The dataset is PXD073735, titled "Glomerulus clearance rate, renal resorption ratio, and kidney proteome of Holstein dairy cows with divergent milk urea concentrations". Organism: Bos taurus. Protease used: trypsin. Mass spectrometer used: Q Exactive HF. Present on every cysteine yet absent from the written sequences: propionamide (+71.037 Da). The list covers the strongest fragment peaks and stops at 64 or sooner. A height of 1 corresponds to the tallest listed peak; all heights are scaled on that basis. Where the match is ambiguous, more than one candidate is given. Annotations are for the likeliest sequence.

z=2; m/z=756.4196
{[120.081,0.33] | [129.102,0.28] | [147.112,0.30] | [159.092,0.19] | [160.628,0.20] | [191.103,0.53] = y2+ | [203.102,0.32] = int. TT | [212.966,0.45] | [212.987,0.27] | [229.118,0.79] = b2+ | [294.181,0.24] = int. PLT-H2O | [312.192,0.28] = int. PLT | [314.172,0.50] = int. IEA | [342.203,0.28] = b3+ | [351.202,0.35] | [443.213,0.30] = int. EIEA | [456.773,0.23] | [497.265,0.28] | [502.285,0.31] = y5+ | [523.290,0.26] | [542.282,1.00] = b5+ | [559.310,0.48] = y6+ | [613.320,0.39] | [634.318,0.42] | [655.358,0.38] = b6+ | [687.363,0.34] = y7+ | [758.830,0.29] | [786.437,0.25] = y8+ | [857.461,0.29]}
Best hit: VEIEAIAVQGPLTTA
Probability: 99%
Lower-ranked matches: nothing close
Mods: none; Formula: C67H114N16O23; Calculated monoisotopic mass: 1510.8243 Da; Mass error: +0.2 ppm; Explained intensity: 57%; Backbone bonds with an ion: 9 of 14; Source protein: 2-iminobutanoate/2-iminopropanoate deaminase (RIDA, Q3T114); Position in protein: 121-135; Organism: Bos taurus; Neutral mass: 1510.825 Da; Cleavage: one end was not made by the enzyme; Order not fixed by the main ion series: V1-E2, E4-A5, P11-T13, T14-A15